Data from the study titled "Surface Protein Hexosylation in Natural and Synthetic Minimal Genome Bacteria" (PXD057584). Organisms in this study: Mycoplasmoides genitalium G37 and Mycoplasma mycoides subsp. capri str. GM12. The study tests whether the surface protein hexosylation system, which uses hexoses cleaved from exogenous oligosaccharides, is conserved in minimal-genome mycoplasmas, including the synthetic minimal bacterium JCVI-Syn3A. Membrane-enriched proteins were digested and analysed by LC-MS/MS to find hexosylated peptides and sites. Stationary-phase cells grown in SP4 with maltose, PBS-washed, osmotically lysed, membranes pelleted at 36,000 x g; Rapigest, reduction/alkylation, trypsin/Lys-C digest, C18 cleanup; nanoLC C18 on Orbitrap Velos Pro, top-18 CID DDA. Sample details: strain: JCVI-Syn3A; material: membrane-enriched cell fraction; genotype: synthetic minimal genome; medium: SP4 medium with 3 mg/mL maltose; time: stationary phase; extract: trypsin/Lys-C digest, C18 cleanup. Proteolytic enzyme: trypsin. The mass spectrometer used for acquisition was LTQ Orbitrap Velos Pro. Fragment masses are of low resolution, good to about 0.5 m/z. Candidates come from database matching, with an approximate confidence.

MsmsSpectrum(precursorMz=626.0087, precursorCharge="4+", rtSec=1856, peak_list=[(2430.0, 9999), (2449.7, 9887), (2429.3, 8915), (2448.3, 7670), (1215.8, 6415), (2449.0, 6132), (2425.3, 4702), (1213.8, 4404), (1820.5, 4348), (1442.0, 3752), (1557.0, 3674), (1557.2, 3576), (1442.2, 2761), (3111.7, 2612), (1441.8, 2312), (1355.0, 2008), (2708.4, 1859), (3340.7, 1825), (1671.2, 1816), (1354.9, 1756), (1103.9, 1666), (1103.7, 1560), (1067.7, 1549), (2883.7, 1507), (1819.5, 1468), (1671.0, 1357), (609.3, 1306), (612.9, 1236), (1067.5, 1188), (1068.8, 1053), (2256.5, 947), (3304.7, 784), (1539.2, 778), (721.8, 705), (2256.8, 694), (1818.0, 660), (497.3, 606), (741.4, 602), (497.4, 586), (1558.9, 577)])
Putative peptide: MNNENNNNDSLNENQDHYHGK, probability 60% or none of these, probability 40%
Peak annotations: {"y11": 1355.0, "y12": 1442.0, "y13": 1557.0, "y14": 1671.2}